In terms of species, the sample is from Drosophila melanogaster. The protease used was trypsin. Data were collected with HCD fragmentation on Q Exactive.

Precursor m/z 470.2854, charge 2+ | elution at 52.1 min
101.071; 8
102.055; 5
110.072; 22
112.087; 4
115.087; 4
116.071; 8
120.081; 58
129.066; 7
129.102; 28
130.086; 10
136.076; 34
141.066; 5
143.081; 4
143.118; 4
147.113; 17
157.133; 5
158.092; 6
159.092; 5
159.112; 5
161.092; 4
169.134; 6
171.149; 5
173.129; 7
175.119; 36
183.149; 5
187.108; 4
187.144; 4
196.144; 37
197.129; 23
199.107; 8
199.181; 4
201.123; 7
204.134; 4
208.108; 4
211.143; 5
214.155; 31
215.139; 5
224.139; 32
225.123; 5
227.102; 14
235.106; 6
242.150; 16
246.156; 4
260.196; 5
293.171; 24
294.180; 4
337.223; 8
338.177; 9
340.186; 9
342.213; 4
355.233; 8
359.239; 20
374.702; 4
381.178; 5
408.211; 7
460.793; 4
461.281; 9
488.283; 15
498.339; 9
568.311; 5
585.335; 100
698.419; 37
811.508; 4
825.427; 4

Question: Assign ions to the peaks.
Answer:
175.119	y1 +R
246.156	y2 +A
359.239	y3 +L
488.283	y4 +E
585.335	y5 +P
293.171	y5++
698.419	y6 +L
811.508	y7 +L
242.150	b2 +QL
355.233	b3 +L
158.092	y1-NH3
342.213	y3-NH3
568.311	y5-NH3
224.139	b2-H2O
225.123	b2-NH3
337.223	b3-H2O
101.071	a1
214.155	a2
461.281	precursor-H2O++
183.149	int(LP-CO)
199.107	int(PE-CO)
211.143	int(LP)
227.102	int(PE)
340.186	int(LPE)
102.055	immonium E
112.087	immonium R-NH3

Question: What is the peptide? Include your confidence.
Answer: QLLPELAR (99%)